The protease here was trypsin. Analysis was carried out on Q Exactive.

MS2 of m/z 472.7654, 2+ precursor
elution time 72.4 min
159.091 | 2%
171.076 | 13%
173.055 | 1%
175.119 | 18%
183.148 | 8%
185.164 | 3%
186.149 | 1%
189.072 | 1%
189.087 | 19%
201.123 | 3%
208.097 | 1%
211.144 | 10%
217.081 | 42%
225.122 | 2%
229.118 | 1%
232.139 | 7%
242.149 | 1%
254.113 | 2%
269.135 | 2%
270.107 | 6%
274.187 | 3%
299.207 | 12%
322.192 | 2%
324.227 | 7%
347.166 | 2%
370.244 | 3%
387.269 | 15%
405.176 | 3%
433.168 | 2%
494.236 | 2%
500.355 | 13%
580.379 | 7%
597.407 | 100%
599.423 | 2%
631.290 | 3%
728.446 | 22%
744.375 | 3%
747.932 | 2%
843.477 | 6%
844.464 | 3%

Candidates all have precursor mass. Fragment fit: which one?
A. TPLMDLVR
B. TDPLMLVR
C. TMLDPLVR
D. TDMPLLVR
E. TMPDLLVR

Candidate D, TDMPLLVR. Matches (b and y ions) = 4 for A, 6 for B, 4 for C, 9 for D and 5 for E.

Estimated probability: 99%
Labelled peaks:
m/z 175.12: y1 +R
m/z 274.19: y2 +V
m/z 387.27: y3 +L
m/z 500.36: y4 +L
m/z 597.41: y5 +P
m/z 299.21: y5++
m/z 728.45: y6 +M
m/z 843.48: y7 +D
m/z 217.08: b2 +TD
m/z 370.24: y3-NH3
m/z 580.38: y5-NH3
m/z 189.09: a2
m/z 183.15: int(PL-CO)
m/z 211.14: int(PL)
m/z 324.23: int(PLL)